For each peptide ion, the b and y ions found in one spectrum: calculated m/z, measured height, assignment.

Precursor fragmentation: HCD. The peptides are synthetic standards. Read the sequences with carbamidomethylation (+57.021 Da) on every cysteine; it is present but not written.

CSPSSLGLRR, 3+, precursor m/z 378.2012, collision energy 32
788.4737;6 [y7]
701.4417;3 [y6]
501.3256;5 [y4]
486.7829;18 [y9²⁺]
443.2669;100 [y8²⁺]
394.7405;49 [y7²⁺]
351.2245;13 [y6²⁺]
307.7085;4 [y5²⁺]
248.0699;7 [b2]
175.1190;27 [y1]

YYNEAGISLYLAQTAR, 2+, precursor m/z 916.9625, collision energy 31
1506.7911;14 [y14]
1392.7482;14 [y13]
1263.7056;42 [y12]
1192.6685;79 [y11]
1135.6470;19 [y10]
1022.5629;100 [y9]
935.5309;24 [y8]
822.4468;35 [y7]
811.3621;2 [b7]
698.2780;4 [b6]
659.3835;18 [y6]
641.2566;2 [b5]
570.2195;8 [b4]
546.2994;21 [y5]
475.2623;10 [y4]
441.1768;14 [b3]
347.2037;9 [y3]
327.1339;20 [b2]
246.1561;5 [y2]
175.1190;10 [y1]

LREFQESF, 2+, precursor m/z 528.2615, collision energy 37
890.4366;17 [b7]
803.4046;60 [b6]
674.3621;49 [b5]
546.3035;34 [b4]
399.2350;12 [b3]
337.6847;5 [b5²⁺]
270.1924;10 [b2]
253.1183;40 [y2]
166.0863;100 [y1]